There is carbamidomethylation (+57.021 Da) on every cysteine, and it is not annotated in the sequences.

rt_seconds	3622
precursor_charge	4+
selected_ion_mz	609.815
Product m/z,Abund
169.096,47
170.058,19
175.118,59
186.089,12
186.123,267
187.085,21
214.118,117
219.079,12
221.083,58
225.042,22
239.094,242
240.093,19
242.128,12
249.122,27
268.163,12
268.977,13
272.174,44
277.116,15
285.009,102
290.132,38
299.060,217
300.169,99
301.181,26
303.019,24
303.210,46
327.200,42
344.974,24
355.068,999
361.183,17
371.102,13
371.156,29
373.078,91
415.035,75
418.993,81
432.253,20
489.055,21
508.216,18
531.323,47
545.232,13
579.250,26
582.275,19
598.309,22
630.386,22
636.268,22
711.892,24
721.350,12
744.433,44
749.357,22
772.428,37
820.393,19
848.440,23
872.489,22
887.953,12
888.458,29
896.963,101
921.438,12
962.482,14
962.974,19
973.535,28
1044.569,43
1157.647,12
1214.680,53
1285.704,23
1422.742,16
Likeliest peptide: NVLWMPGTDHAGIATQNVVEKR
Estimated probability: 0.99
Chemical formula: C106H170N32O32S
Calculated monoisotopic mass: 2435.2380 Da
Explained intensity: 30%
Cleavages seen: 18 of 21
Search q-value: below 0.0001
Organism: Nitrospira moscoviensis
Precursor neutral mass: 2435.231 Da
Order not fixed by the main ion series: N1-V2, G7-D9
Fragment assignments:
175.118  y(1)
303.210  y(2)
432.253  y(3)
531.323  y(4)
630.386  y(5)
744.433  y(6)
872.489  y(7)
973.535  y(8)
1044.569  y(9)
1157.647  y(10)
1214.680  y(11)
1285.704  y(12)
711.892  y(13)++
848.440  y(16)++
896.963  y(17)++
598.309  y(17)+++
962.482  y(18)++
214.118  b(2)
327.200  b(3)
887.953  y(17)-H2O++
888.458  y(17)-NH3++
186.123  a(2)
371.156  int PGTD
579.250  int PGTDHA

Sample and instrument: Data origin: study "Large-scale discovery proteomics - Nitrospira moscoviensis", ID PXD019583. Taxonomy: Nitrospira moscoviensis. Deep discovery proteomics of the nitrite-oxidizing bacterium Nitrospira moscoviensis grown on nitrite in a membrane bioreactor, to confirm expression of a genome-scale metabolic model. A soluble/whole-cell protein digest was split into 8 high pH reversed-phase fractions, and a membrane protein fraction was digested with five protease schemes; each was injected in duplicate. Proteins were digested with trypsin. The mass spectrometer used for acquisition was Q Exactive.